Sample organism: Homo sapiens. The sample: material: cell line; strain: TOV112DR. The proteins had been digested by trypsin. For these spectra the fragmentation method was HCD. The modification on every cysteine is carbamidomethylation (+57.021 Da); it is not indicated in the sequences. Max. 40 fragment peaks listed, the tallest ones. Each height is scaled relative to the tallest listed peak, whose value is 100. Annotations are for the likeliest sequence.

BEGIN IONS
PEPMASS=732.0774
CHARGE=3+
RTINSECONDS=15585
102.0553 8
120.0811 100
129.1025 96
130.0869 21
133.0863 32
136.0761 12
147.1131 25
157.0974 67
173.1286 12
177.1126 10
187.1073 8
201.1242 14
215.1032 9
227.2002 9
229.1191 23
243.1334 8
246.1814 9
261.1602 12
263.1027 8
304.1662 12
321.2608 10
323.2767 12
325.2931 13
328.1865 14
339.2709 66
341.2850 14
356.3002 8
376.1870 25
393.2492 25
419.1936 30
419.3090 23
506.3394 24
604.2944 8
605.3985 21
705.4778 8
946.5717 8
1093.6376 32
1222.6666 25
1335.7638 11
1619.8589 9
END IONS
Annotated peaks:
147.1131  y1
246.1814  y2
393.2492  y3
506.3394  y4
605.3985  y5
946.5717  y8
1093.6376  y9
1222.6666  y10
1335.7638  y11
157.0974  b1
304.1662  b2
419.1936  b3
130.0869  y1-NH3
129.1025  a1
187.1073  internal-DV-CO
201.1242  internal-DL-CO
215.1032  internal-DV
229.1191  internal-DL
243.1334  internal-LE
261.1602  internal-IF
263.1027  internal-FD
328.1865  internal-LDV
376.1870  internal-FDL
102.0553  imm E
120.0811  imm F
Rank 1: (+43.01)-LFDLLDVLEFNQVVIFVK
Est. probability: 0.99
Molecular formula: C106H164N22O28 | Error: +0.8 ppm | Share of listed intensity explained: 72% | Cleavages seen: 12 of 17 | Protein match: Spliceosome RNA helicase DDX39B (DDX39B, Q13838) | Precursor neutral mass: 2193.210 Da